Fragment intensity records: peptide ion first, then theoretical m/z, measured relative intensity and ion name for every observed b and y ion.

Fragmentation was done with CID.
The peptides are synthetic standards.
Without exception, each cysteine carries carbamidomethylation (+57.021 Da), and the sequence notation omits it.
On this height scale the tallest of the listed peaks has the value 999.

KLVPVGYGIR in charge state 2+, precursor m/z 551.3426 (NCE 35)
<peaks>
> 973.583 (int. 170) y9+
> 927.566 (int. 10) b9+
> 860.499 (int. 240) y8+
> 761.430 (int. 999) y7+
> 664.378 (int. 20) y6+
> 565.309 (int. 40) y5+
> 537.376 (int. 10) b5+
> 430.753 (int. 60) y8++
> 381.219 (int. 50) y7++
> 341.255 (int. 200) b3+
> 242.186 (int. 30) b2+
</peaks>

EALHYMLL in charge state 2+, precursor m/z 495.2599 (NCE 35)
<peaks>
> 858.418 (int. 999) b7+
> 789.433 (int. 27) y6+
> 745.334 (int. 438) b6+
> 676.349 (int. 27) y5+
> 614.293 (int. 27) b5+
> 539.290 (int. 41) y4+
> 451.230 (int. 110) b4+
> 430.739 (int. 27) y7++
> 429.713 (int. 520) b7++
> 395.220 (int. 14) y6++
> 376.226 (int. 27) y3+
> 373.171 (int. 55) b6++
> 245.186 (int. 397) y2+
> 201.087 (int. 27) b2+
</peaks>

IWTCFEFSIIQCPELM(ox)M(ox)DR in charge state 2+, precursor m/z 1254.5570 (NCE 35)
<peaks>
> 1947.865 (int. 40) y15+
> 1924.897 (int. 50) b15+
> 1811.813 (int. 20) b14+
> 1800.797 (int. 70) y14+
> 1671.754 (int. 170) y13+
> 1585.718 (int. 270) b12+
> 1524.686 (int. 340) y12+
> 1437.653 (int. 190) y11+
> 1425.687 (int. 200) b11+
> 1324.569 (int. 949) y10+
> 1297.629 (int. 240) b10+
> 1211.485 (int. 949) y9+
> 1198.015 (int. 30) y18++
> 1184.544 (int. 230) b9+
> 1104.975 (int. 50) y17++
> 1083.427 (int. 999) y8+
> 1071.460 (int. 70) b8+
> 1054.451 (int. 70) y16++
> 984.428 (int. 150) b7+
> 974.436 (int. 10) y15++
> 923.396 (int. 729) y7+
> 900.902 (int. 30) y14++
> 837.360 (int. 60) b6+
> 826.343 (int. 30) y6+
> 708.317 (int. 30) b5+
> 697.301 (int. 100) y5+
> 606.246 (int. 10) y9++
> 584.217 (int. 100) y4+
> 437.181 (int. 50) y3+
</peaks>

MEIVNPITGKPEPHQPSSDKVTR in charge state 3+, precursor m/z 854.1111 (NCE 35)
<peaks>
> 1543.794 (int. 20) b14+
> 1477.739 (int. 30) y13+
> 1309.682 (int. 100) b12+
> 1251.644 (int. 20) y11+
> 1215.143 (int. 10) y22++
> 1193.607 (int. 10) b22++
> 1180.639 (int. 10) b11+
> 1154.591 (int. 10) y10+
> 1150.621 (int. 40) y21++
> 1143.083 (int. 30) b21++
> 1094.079 (int. 200) y20++
> 1083.587 (int. 30) b10+
> 1044.545 (int. 470) y19++
> 1029.502 (int. 70) b19++
> 1017.532 (int. 40) y9+
> 987.524 (int. 999) y18++
> 955.492 (int. 20) b9+
> 938.997 (int. 60) y17++
> 928.472 (int. 20) b17++
> 898.470 (int. 20) b8+
> 889.474 (int. 310) y8+
> 884.956 (int. 10) b16++
> 882.455 (int. 100) y16++
> 836.430 (int. 509) b15++
> 831.932 (int. 260) y15++
> 803.421 (int. 50) y14++
> 797.423 (int. 50) b7+
> 792.421 (int. 30) y7+
> 772.401 (int. 50) b14++
> 739.373 (int. 230) y13++
> 703.871 (int. 10) b13++
> 684.339 (int. 40) b6+
> 655.345 (int. 30) b12++
> 626.326 (int. 270) y11++
> 618.357 (int. 20) y5+
> 587.286 (int. 70) b5+
> 577.799 (int. 20) y10++
> 542.297 (int. 30) b10++
> 503.330 (int. 100) y4+
> 473.243 (int. 50) b4+
> 445.241 (int. 40) y8++
> 375.235 (int. 60) y3+
> 374.174 (int. 110) b3+
> 309.682 (int. 20) y5++
> 261.090 (int. 50) b2+
</peaks>